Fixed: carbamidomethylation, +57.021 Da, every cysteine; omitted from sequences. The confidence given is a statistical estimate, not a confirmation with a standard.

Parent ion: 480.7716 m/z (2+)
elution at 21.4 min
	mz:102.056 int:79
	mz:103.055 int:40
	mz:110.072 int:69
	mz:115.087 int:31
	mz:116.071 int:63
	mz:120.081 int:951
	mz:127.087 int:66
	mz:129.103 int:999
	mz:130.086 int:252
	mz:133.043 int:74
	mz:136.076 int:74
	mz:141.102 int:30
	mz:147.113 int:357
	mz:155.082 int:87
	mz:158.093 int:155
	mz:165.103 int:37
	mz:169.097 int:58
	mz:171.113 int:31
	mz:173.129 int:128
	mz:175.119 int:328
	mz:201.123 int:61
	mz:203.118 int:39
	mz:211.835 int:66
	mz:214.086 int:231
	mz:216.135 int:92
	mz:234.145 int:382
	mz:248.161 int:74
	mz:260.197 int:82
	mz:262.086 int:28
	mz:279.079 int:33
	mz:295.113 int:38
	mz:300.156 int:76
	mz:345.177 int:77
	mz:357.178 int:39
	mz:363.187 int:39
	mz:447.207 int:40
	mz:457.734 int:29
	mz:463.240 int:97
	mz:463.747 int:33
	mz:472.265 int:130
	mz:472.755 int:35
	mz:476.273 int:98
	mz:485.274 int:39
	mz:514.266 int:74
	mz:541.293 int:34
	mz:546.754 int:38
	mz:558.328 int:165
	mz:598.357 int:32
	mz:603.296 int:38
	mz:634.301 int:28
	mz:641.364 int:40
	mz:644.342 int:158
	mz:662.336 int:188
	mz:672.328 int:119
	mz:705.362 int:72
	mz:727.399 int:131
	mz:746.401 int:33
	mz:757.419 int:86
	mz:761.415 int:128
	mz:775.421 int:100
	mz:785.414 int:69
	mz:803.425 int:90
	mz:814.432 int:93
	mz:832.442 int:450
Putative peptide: KGLGELESK
Assignment confidence: very strong, 99%
PTMs: none
Precursor error: -0.1 ppm
Matched intensity: 45%
Cleavages seen: 7 of 8
Protein match: Cobyric acid synthase (cobQ, Q180T4)
Protein positions: 463-471
Neutral mass: 959.529 Da
Order not fixed by the main ion series: G4-E5
Fragment annotation: [(129.10, "y1-18"), (832.44, "y8"), (234.15, "y2"), (147.11, "y1"), (130.09, "y1-17"), (662.34, "y6"), (727.40, "b7"), (775.42, "y7"), (476.27, "y4"), (814.43, "b8"), (216.14, "y2-18"), (102.06, "E immonium"), (345.18, "y3-18"), (300.16, "internal LGE"), (169.10, "b2-17"), (363.19, "y3"), (485.27, "b5"), (357.18, "internal GLGE"), (598.36, "b6")]

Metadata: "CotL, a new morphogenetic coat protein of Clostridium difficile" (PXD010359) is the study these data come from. Biological source: Clostridioides difficile 630. The study characterises CotL, a spore coat protein of Clostridioides difficile needed for assembly of the spore coat and exosporium. Shotgun proteomics of purified spores was used to identify spore proteins. Only one run, from strain 630 spores, is deposited here. Experimental condition: strain: 630; material: spores; extract: total spore proteins, urea 8 M. The digest was prepared with trypsin. The fragmentation method was HCD, and the measurements were made on Q Exactive HF.